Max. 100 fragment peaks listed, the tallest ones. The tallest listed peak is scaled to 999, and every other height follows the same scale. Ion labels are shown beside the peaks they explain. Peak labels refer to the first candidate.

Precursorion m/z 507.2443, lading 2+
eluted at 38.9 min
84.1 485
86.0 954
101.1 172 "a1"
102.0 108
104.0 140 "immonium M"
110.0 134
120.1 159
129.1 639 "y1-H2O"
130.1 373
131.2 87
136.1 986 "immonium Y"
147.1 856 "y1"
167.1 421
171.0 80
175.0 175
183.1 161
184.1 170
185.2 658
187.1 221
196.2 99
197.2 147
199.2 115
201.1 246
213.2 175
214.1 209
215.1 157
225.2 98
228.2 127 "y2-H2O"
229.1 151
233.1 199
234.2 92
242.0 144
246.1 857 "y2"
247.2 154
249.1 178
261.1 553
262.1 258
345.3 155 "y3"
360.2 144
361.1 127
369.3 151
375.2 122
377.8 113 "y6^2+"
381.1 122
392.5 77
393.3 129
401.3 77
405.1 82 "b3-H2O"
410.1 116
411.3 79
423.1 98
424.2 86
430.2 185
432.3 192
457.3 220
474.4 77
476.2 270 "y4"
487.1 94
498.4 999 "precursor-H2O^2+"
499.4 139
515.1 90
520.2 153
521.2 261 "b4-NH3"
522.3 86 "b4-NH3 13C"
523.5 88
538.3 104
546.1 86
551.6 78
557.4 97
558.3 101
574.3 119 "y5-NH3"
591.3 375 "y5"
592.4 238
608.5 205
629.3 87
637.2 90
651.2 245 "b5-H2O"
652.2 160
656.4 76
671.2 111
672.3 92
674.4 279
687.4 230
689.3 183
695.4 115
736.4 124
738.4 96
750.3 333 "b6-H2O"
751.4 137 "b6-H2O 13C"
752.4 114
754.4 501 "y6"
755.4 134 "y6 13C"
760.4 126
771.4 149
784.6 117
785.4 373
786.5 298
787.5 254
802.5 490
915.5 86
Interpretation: QMYDMVVK (confident, 99%)
Calculated mass: 1012.4722 Da
Precursor mass error: +1.8 ppm
Cleavages seen: 6 of 7
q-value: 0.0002
From protein: Inner nuclear membrane protein Man1 (LEMD3, Q9Y2U8)
Residues: 665-672
Species: Homo sapiens
Observed mass: 1012.474 Da

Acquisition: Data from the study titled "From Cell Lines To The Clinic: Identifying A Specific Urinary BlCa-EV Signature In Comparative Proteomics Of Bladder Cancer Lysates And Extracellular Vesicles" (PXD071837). In terms of species, the sample is from Homo sapiens. The digestion used trypsin. Acquired on Orbitrap Eclipse with HCD. Fragment masses are of low resolution, good to about 0.5 m/z.